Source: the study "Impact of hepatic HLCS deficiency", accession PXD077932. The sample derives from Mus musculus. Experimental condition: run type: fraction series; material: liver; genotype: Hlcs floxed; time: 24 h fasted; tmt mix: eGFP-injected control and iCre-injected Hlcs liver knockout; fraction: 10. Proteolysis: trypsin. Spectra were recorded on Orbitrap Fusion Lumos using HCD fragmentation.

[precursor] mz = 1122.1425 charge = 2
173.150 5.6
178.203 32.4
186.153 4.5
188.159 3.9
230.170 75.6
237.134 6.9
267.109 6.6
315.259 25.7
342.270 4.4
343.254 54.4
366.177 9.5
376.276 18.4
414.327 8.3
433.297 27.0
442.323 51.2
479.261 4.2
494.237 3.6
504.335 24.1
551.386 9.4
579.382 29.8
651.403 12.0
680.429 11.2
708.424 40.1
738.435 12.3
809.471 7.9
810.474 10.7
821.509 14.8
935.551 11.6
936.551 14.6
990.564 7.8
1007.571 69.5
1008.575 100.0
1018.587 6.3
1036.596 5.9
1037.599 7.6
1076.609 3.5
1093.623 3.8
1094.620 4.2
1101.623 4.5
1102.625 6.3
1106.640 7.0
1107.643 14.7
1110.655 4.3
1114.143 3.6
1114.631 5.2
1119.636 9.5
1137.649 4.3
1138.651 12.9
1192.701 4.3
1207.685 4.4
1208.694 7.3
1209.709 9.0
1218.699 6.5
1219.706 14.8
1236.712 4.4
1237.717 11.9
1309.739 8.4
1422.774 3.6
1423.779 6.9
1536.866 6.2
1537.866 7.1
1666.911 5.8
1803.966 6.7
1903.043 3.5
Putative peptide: [TMT6plex]-IVHELNTTVPTASFAGK[TMT6plex]
Confidence in the match: secure, 99%
Modified residues: a TMT 6/10/11-plex tag on the N-terminus and a TMT 6/10/11-plex tag on K17 | Elemental formula: C96[13C]8H169N23[15N]2O29 | Monoisotopic mass: 2242.2727 Da | Precursor error: -1.0 ppm
Fragment assignments:
173.150 5.6 = unassigned
178.203 32.4 = unassigned
186.153 4.5 = unassigned
188.159 3.9 = unassigned
230.170 75.6 = tag ion
237.134 6.9 = internal VH
267.109 6.6 = internal HE
315.259 25.7 = a1
342.270 4.4 = unassigned
343.254 54.4 = b1
366.177 9.5 = internal VHE
376.276 18.4 = y1
414.327 8.3 = a2
433.297 27.0 = y2
442.323 51.2 = b2
479.261 4.2 = internal VHEL
494.237 3.6 = internal HELN
504.335 24.1 = y3
551.386 9.4 = a3
579.382 29.8 = b3
651.403 12.0 = y4
680.429 11.2 = a4
708.424 40.1 = b4
738.435 12.3 = y5
809.471 7.9 = y6
810.474 10.7 = unassigned
821.509 14.8 = b5
935.551 11.6 = b6
936.551 14.6 = unassigned
990.564 7.8 = unassigned
1007.571 69.5 = y8
1008.575 100.0 = unassigned
1018.587 6.3 = b7-H2O
1036.596 5.9 = b7
1037.599 7.6 = b7 isotope
1076.609 3.5 = unassigned
1093.623 3.8 = unassigned
1094.620 4.2 = unassigned
1101.623 4.5 = unassigned
1102.625 6.3 = unassigned
1106.640 7.0 = y9
1107.643 14.7 = unassigned
1110.655 4.3 = unassigned
1114.143 3.6 = unassigned
1114.631 5.2 = unassigned
1119.636 9.5 = b8-H2O
1137.649 4.3 = b8
1138.651 12.9 = unassigned
1192.701 4.3 = unassigned
1207.685 4.4 = y10
1208.694 7.3 = unassigned
1209.709 9.0 = unassigned
1218.699 6.5 = b9-H2O
1219.706 14.8 = unassigned
1236.712 4.4 = b9
1237.717 11.9 = unassigned
1309.739 8.4 = unassigned
1422.774 3.6 = y12
1423.779 6.9 = unassigned
1536.866 6.2 = unassigned
1537.866 7.1 = unassigned
1666.911 5.8 = unassigned
1803.966 6.7 = unassigned
1903.043 3.5 = unassigned